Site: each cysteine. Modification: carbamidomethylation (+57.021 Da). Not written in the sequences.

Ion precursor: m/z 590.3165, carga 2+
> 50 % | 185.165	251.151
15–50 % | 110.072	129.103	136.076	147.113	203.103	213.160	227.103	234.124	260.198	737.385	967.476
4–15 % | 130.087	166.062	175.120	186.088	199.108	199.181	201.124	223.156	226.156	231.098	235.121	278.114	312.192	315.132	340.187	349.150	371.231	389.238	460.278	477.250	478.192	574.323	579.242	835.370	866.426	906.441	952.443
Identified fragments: a2 (185.165), y8 (967.476), b2 (213.160), y6 (737.385), y1-18 (129.103), TE-28 internal (203.103), Y immonium (136.076), y2 (260.198), y1 (147.113), TE internal (231.098), y1-17 (130.087), y5 (574.323), YNA internal (349.150), y4 (460.278), y3-18 (371.231), NA internal (186.088), y7 (866.426), EYNA internal (478.192), NAE internal (315.132), YN internal (278.114), VT internal (201.124), y3 (389.238)
Sequence: LVTEYNAELK, very high, 99%
Formula: C53H86N12O18; Error: +0.1 ppm; Matched intensity: 63%; Bond coverage: 8 of 9; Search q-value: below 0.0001; Measured neutral mass: 1178.618 Da

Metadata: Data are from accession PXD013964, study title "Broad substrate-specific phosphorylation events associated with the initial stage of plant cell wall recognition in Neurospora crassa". The origin of the sample is Neurospora crassa. Conditions of this sample: strain: FGSC 2489; genotype: wild type; medium: Vogel's salts, pre-grown on 2% sucrose; treatment: cellobiose; dose: 0.5%; time: 2 minute. Cleaved with trypsin. The mass spectrometer used for acquisition was Q Exactive.